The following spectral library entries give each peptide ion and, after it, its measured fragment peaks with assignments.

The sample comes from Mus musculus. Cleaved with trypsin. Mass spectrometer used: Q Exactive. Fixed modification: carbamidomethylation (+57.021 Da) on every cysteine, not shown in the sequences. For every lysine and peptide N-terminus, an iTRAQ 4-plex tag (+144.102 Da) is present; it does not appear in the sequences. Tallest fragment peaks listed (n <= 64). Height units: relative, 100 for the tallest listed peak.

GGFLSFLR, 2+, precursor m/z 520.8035
102.06	2	?
110.07	2	?
112.09	2	immonium R-NH3
120.08	21	immonium F
136.08	7	?
145.11	7	intact tag
149.04	5	?
156.11	5	?
158.09	9	y1-NH3
159.09	2	?
174.13	10	a1
175.12	44	y1
201.12	2	internal LS
202.13	6	b1
207.11	2	internal SF-CO
231.16	2	a2
233.16	4	internal FL-CO
235.11	3	internal SF
258.19	3	?
259.15	6	b2
261.16	3	internal FL
262.12	4	?
271.18	11	y2-NH3
281.05	5	?
282.05	5	?
283.05	2	?
286.15	3	?
288.20	3	y2
291.21	8	?
299.06	5	?
303.18	3	?
330.18	3	internal FLS-H2O
348.19	2	internal FLS
378.23	17	a3
389.23	6	?
406.22	24	b3
416.26	5	?
418.24	5	y3-NH3
435.27	3	y3
462.23	2	?
478.21	3	?
488.30	10	?
491.31	5	?
505.28	2	y4-NH3
511.80	4	parent-H2O^2
515.33	5	?
559.34	8	?
578.34	3	a5
588.33	26	b5-H2O
606.34	21	b5
635.39	11	y5
644.37	9	?
673.38	9	?
707.40	2	?
725.41	6	a6
735.40	12	b6-H2O
753.41	8	b6
773.42	6	?
782.46	5	y6
839.48	20	y7
866.49	2	b7
878.49	4	?
879.48	3	?
896.50	100	?
Reliability: 99%